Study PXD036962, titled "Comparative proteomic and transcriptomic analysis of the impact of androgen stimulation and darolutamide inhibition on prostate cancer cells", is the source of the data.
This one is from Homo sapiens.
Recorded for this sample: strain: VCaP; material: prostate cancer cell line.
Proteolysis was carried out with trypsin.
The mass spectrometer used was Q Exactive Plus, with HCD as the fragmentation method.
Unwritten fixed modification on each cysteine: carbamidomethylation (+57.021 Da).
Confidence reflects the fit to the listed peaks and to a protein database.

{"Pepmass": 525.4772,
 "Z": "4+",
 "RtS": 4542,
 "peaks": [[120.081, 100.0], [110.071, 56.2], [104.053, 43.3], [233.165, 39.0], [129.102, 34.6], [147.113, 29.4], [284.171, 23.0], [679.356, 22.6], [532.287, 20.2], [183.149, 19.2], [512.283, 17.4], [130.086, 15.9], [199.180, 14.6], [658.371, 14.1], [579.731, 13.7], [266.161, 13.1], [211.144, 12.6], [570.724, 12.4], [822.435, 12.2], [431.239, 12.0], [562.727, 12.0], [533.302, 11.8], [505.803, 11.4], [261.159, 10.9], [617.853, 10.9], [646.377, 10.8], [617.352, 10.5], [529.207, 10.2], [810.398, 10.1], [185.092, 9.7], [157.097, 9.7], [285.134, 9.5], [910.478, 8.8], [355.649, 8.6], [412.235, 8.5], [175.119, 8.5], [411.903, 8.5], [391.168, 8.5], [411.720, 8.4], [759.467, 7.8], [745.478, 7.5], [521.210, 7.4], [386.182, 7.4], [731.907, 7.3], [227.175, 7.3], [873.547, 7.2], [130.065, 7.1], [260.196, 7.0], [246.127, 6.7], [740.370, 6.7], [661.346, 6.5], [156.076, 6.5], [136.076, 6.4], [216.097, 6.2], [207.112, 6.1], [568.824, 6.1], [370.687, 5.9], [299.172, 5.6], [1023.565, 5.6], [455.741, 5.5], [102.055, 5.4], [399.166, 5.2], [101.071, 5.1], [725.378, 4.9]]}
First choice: PSQMEHAM[Oxidation]ETMMFTFHK
Probability correct: 80%
Alternative assignments: PSQM[Oxidation]EHAMETMMFTFHK - 10%; PSQMEHAMETM[Oxidation]MFTFHK - 10%
Protein: Protein S100-A10 (S100A10, P60903)
Protein's organism: Homo sapiens
Neutral mass: 2097.880 Da
Matched peaks, taking the likeliest candidate:
ion	m/z
imm. Q	101.071
imm. E	102.055
imm. M	104.053
imm. H	110.071
imm. F	120.081
y1-H2O	129.102
y1-NH3	130.086
y1	147.113
a2	157.097
b2	185.092
SQ internal	216.097
y2-H2O	266.161
y2	284.171
FH internal	285.134
b6++	355.649
TFH internal	386.182
b7++	391.168
y3	431.239
b9++	529.207
y4	532.287
b10-H2O++	570.724
b10++	579.731
y5-H2O	661.346
y5	679.356
y6	810.398